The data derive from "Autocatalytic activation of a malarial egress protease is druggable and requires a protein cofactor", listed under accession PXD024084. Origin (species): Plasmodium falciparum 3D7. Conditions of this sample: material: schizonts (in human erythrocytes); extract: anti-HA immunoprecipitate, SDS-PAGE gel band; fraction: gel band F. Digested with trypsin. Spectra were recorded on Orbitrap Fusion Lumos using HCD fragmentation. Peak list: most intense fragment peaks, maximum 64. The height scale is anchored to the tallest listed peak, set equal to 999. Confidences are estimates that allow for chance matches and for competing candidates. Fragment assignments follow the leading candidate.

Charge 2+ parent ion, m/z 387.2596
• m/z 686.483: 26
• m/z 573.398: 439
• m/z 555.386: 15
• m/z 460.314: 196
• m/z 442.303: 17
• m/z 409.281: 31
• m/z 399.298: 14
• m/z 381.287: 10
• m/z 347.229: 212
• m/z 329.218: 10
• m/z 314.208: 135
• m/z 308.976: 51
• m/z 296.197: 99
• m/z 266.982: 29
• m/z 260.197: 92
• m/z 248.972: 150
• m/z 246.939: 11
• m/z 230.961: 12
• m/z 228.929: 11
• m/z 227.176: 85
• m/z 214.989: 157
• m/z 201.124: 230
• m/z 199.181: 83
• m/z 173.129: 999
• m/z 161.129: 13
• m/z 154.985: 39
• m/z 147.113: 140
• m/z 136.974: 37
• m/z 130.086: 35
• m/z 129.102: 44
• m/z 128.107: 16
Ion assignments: 147.113 is y1, 260.197 is y2, 347.229 is y3, 460.314 is y4, 573.398 is y5, 686.483 is y6, 201.124 is b2, 314.208 is b3, 129.102 is y1-H2O, 130.086 is y1-NH3, 329.218 is y3-H2O, 442.303 is y4-H2O, 555.386 is y5-H2O, 296.197 is b3-H2O, 409.281 is b4-H2O, 173.129 is a2, 199.181 is internal-LL-CO, 227.176 is internal-LL
Proposed peptide: SLLLSIK, probability 99%
Mods: none | Error: -1.5 ppm | Explained intensity: 84% | Cleavages seen: 6 of 6 | Observed mass: 772.505 Da | Order not shown by the fragments: none